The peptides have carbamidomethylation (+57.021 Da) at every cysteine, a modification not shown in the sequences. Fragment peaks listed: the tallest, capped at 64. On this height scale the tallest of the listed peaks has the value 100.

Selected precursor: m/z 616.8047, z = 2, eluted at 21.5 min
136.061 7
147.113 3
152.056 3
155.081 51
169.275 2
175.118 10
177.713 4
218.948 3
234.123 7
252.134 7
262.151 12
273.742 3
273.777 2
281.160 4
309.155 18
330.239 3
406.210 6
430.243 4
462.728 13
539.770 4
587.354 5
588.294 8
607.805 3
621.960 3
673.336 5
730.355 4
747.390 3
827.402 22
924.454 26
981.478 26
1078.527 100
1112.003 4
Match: GPPGPPGPQGESR - firm
Molecular formula: C52H81N17O18 | Calculated monoisotopic mass: 1231.5945 Da | Mass error: +0.2 ppm | Backbone bonds with an ion: 9 of 12 | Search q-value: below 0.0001 | Source protein: Collagen alpha-1(XII) chain (Col12a1, Q60847) | Species: Mus musculus | Measured neutral mass: 1231.595 Da | Order not fixed by the main ion series: P8-E11
Ion assignments: b2 155.081, y1 175.118, b3-H2O 234.123, b3 252.134, y2 262.151, a4 281.160, b4 309.155, b5 406.210, y9²⁺ 462.728, y11²⁺ 539.770, y12²⁺ 588.294, parent-H2O²⁺ 607.805, y6 673.336, y7 730.355, y8 827.402, y9 924.454, y10 981.478, y11 1078.527

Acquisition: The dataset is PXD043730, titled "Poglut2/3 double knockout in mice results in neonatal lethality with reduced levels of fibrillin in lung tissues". The sample was prepared from Mus musculus. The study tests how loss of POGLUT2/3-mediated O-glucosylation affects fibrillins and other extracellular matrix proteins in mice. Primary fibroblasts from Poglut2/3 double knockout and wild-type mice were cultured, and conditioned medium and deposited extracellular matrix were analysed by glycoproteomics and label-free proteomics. Enzyme used for proteolysis: trypsin. MS/MS on Q Exactive, fragmentation by HCD.